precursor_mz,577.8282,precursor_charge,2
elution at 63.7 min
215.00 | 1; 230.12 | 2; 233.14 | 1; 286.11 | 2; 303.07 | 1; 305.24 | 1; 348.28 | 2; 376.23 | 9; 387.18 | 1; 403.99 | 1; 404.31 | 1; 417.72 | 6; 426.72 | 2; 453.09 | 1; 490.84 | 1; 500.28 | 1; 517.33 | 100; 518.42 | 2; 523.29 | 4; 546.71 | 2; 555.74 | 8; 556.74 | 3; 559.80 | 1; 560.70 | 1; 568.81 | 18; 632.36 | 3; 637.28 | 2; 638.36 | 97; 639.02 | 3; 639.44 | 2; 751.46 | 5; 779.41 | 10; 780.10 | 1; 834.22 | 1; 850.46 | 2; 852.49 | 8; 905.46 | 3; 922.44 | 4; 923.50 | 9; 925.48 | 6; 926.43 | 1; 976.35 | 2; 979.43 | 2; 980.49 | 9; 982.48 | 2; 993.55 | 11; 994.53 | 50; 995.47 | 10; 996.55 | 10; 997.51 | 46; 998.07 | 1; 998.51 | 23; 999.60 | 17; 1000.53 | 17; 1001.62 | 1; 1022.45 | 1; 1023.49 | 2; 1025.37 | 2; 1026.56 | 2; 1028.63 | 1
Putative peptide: (tmtpro)-AFDLTAGR
Certainty: 0.99
Modifications: a TMTpro tag on the N-terminus
Calculated monoisotopic mass: 1153.6416 Da
Precursor mass error: +0.2 ppm
Intensity explained: 52%
Protein: Secreted protein (KY5_0504c, A0A291Q1Q1)
Taxon: Streptomyces formicae
Observed mass: 1153.642 Da
Order not fixed by the main ion series: none
Assigned peaks: 517.33 y5+, 638.36 b3+, 568.81 prec-H2O++, 779.41 y7+, 923.50 b6+, 980.49 b7+, 376.23 b1+, 852.49 b5+, 751.46 b4+, 523.29 b2+, 905.46 b6-H2O+, 632.36 y6+, 518.42 y5+ M+1, 286.11 y3-NH3+

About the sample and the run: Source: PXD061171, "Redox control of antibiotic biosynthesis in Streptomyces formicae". Organism of origin: Streptomyces formicae. Experimental condition: material: whole-cell biomass; medium: SFM agar; time: 5 days growth. Proteins were cut into peptides with trypsin. Peptides were fragmented with CID and the spectra were recorded on Orbitrap Eclipse. Fragments were measured at unit resolution, so match them within 0.5 m/z.